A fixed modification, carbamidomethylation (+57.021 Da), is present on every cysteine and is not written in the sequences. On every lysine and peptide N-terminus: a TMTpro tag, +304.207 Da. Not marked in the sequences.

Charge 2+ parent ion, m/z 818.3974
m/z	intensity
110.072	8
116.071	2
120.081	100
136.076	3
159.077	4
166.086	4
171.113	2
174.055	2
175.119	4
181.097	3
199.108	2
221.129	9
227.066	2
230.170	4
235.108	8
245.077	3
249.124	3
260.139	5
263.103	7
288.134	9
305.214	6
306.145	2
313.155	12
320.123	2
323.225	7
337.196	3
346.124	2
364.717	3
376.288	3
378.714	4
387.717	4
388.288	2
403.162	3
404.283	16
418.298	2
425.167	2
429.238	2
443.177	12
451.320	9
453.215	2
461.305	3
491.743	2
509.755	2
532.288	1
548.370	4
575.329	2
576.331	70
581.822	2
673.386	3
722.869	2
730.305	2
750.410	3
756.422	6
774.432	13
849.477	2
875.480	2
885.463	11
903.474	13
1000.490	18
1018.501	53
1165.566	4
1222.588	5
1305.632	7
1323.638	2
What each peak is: 166.09 = y1, 313.16 = y2, 404.28 = b1, 461.31 = b2, 576.33 = b3, 673.39 = b4, 774.43 = b5, 903.47 = b6, 1018.50 = b7, 1165.57 = b8, 1222.59 = b9, 1323.64 = b10, 453.22 = y4-H2O, 756.42 = b5-H2O, 885.46 = b6-H2O, 1000.49 = b7-H2O, 1305.63 = b10-H2O, 376.29 = a1, 875.48 = a6, 159.08 = internal GT, 171.11 = internal PT-CO, 181.10 = internal PT-H2O, 199.11 = internal PT, 221.13 = internal TF-CO, 227.07 = internal ED-H2O, 235.11 = internal DF-CO, 245.08 = internal ED, 249.12 = internal TF, 263.10 = internal DF, 288.13 = internal FGT-H2O, 306.15 = internal FGT, 320.12 = internal DFG, 346.12 = internal TED, 443.18 = internal DPTE, 120.08 = imm(F), 305.21 = tag ion
Best hit: VGDPTEDFGTFF [very strong, 99%]
Mods: only the fixed ones
Elemental formula: C70[13C]7H107N13[15N]2O24
Mass error: +0.8 ppm
Explained intensity: 82%
Bonds covered: 11 of 11
Protein match: Multifunctional fusion protein (ALDH4A1, A0A9F3QT64)
Protein positions: 415-426
Taxon: Python bivittatus
Observed mass: 1634.780 Da
Order taken from the database: none

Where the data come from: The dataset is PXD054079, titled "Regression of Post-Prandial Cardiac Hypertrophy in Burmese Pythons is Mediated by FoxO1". The sample derives from Python bivittatus. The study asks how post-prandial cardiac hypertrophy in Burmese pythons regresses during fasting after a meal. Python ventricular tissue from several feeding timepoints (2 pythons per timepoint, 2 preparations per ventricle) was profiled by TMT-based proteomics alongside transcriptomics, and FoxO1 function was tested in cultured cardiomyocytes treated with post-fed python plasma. Conditions of this sample: material: heart ventricle tissue; mixed: pooled feeding timepoints (TMT multiplex). Protease: trypsin. Acquisition instrument: Q Exactive HF-X. Fragment peaks have been charge-reduced to 1+ wherever their charge could be determined.